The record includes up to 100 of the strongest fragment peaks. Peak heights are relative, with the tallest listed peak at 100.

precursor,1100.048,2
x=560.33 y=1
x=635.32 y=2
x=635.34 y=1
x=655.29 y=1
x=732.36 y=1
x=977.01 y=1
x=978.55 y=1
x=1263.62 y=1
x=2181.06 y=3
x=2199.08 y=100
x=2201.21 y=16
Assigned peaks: 635.32: y5 | 977.01: y17^2 | 2199.08: parent
Possible sequences:
- MDKNTTGLLLFTNDTDMIR [0.60]
- other [0.40]
Precursor neutral mass: 2198.081 Da

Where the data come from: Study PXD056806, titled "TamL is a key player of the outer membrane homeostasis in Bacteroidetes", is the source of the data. The sample was sourced from Flavobacterium johnsoniae. Recorded for this sample: medium: CYE medium. Digestion of the proteins employed trypsin. The mass spectrometer used for acquisition was timsTOF Pro.